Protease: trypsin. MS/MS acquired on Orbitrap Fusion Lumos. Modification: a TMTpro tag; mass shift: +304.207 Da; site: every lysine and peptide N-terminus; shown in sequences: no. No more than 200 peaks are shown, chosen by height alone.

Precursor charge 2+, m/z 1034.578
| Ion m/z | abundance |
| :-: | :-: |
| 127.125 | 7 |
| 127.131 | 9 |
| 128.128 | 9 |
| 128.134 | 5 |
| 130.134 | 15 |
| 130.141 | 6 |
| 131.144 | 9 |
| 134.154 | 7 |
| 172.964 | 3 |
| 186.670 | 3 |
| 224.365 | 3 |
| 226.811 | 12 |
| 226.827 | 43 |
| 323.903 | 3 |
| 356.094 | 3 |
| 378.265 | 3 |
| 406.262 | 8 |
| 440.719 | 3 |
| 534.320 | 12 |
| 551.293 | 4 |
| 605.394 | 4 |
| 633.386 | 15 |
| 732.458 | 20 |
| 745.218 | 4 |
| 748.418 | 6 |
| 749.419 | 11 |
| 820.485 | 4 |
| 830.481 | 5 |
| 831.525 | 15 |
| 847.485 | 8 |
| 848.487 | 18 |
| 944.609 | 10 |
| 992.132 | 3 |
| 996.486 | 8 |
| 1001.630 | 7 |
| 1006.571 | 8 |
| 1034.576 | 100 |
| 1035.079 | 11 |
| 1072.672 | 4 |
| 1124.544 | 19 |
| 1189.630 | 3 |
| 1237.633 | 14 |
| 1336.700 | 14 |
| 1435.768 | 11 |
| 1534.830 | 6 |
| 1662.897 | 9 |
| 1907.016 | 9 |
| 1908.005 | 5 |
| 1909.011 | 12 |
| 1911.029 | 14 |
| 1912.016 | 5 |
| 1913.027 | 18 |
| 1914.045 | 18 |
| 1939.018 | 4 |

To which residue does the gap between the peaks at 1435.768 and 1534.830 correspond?
With a residue mass of 99.068, valine (V) matches the gap of 99.062.

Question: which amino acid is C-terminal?
R (arginine).

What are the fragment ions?
* 127.125 = reporter
* 127.131 = reporter
* 128.128 = reporter
* 128.134 = reporter
* 130.134 = reporter
* 130.141 = reporter
* 131.144 = reporter
* 134.154 = reporter
* 378.265 = a1
* 406.262 = b1
* 534.320 = b2
* 551.293 = y5
* 605.394 = a3
* 633.386 = b3
* 732.458 = b4
* 831.525 = b5
* 944.609 = b6
* 996.486 = y10
* 1001.630 = b7
* 1034.576 = p++
* 1035.079 = p++ M+1
* 1072.672 = b8
* 1124.544 = y12
* 1237.633 = y13
* 1336.700 = y14
* 1435.768 = y15
* 1534.830 = y16
* 1662.897 = y17

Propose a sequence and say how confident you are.
TQVVVLGAGPAGYSAAFR
Probability correct: 0.99